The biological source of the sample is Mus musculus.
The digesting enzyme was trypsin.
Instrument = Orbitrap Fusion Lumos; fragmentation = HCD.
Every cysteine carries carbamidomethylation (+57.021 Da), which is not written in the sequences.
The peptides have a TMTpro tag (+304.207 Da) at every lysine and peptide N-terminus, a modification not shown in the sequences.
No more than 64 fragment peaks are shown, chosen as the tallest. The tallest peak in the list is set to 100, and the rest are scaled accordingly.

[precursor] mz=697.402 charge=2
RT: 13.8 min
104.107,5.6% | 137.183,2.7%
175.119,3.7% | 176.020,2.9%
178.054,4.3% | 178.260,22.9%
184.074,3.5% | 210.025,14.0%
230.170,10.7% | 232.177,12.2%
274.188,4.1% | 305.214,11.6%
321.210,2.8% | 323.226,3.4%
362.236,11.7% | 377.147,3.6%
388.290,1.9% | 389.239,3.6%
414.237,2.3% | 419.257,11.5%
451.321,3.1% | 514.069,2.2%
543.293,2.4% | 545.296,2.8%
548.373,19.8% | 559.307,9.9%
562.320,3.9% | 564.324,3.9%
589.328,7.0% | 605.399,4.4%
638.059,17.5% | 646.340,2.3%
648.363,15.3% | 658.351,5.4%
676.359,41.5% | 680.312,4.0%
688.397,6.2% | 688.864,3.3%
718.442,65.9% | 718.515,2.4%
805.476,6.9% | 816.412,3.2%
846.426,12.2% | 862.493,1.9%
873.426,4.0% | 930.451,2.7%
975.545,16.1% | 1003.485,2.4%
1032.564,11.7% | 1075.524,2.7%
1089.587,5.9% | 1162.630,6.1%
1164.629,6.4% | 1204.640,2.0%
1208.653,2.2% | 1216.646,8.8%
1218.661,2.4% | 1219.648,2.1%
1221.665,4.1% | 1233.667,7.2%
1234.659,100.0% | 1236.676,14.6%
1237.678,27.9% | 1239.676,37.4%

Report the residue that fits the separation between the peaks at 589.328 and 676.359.
Taking the difference yields 87.031, in agreement with serine (S), residue mass 87.032.

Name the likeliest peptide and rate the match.
GGP[Oxidation]GSP[Oxidation]GPK
Reliability: 0.90

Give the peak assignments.
y_1: 451.32
y_2: 548.37
y_3: 605.40
y_4: 718.44
y_5: 805.48
y_6: 862.49
y_7: 975.55
y_8: 1032.56
b_1: 362.24
b_2: 419.26
b_4: 589.33
b_5: 676.36
b_7: 846.43
b_5-18: 658.35
a_5: 648.36
precursor-18^2+: 688.40
tag ion: 305.21